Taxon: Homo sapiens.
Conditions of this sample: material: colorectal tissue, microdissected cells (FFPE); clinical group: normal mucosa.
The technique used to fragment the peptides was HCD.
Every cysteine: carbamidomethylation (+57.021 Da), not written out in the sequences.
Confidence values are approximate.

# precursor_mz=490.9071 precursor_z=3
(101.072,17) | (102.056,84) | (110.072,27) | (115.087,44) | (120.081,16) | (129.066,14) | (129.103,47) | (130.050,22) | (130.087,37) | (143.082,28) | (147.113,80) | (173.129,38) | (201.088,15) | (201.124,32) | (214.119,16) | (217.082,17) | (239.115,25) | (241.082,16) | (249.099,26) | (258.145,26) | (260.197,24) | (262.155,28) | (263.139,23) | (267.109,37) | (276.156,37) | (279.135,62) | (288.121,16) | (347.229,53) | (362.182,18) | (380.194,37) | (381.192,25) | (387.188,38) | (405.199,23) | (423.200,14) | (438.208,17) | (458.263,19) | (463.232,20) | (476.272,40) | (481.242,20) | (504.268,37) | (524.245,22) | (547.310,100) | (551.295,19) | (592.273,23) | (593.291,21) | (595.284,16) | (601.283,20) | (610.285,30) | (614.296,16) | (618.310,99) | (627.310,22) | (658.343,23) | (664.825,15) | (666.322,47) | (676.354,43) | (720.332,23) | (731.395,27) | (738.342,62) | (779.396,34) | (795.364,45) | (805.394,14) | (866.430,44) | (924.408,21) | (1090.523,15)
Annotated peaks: 147.113: y1 | 260.197: y2 | 347.229: y3 | 476.272: y4 | 547.310: y5 | 676.354: y6 | 805.394: y7 | 1090.523: y10 | 614.296: y11²⁺ | 664.825: y12²⁺ | 143.082: b2 | 381.192: b4 | 438.208: b5 | 551.295: b6 | 666.322: b7 | 795.364: b8 | 924.408: b9 | 129.103: y1-H2O | 130.087: y1-NH3 | 458.263: y4-H2O | 658.343: y6-H2O | 115.087: a2 | 288.121: internal AES | 423.200: internal HGLD | 102.056: immonium E | 110.072: immonium H
Putative peptide: AATHGLDEEAESLK
ID confidence: confident
Chemical formula: C61H99N17O25 | Bonds covered: 12 of 13 | Source protein: Coatomer subunit alpha (COPA, P53621) | Location: 762-775 | Organism: Homo sapiens | Neutral mass: 1469.699 Da | Order taken from the database: none